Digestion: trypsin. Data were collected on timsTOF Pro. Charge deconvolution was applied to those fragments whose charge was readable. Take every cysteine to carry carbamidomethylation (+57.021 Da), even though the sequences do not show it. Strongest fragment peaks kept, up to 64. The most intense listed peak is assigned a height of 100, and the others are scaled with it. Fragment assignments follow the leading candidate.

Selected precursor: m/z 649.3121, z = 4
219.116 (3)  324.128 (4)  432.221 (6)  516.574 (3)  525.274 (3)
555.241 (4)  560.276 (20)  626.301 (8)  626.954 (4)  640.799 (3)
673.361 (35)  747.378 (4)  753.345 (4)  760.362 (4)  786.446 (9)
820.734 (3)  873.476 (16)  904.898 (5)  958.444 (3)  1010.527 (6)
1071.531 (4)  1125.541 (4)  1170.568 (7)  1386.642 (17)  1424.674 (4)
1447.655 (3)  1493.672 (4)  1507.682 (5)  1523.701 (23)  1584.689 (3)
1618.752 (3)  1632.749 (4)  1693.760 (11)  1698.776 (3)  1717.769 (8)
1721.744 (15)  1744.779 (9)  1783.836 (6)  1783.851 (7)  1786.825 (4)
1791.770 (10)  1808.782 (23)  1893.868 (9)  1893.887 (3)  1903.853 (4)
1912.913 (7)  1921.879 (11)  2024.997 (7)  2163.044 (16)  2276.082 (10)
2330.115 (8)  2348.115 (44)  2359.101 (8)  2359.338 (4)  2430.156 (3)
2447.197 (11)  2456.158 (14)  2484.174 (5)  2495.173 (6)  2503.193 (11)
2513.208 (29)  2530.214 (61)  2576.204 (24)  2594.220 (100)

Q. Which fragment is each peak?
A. y3 (432.221) | y4 (560.276) | y5 (673.361) | y6 (786.446) | y7 (873.476) | y8 (1010.527) | y9 (1170.568) | y11 (1386.642) | y12 (1523.701) | y14 (1783.851) | y16 (2024.997) | y19 (2348.115) | y20 (2447.197) | b8 (958.444) | b9 (1071.531) | b12 (1424.674) | b13 (1584.689) | b14 (1721.744) | b15 (1808.782) | b15^2+ (904.898) | b16 (1921.879) | y12-18^2+ (753.345) | y13-18 (1618.752) | y15-18 (1893.887) | y19-18 (2330.115) | y20-17 (2430.156) | b7-64 (747.378) | b15-64 (1744.779) | b15-17 (1791.770) | b16-18 (1903.853) | a2 (219.116) | a14 (1693.760) | a16 (1893.868) | p (2594.220) | int ADH (324.128)

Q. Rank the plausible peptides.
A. {"M(ox)VADHLQFLHSECHSIIQQER": "firm, 99%"}

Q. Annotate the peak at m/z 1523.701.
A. The peak at m/z 1523.701 comes from y12, that is, the last 12 residues (HSECHSIIQQER), charge 1+.

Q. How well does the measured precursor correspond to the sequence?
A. theoretical_mz=649.3114; error=+1.0 ppm.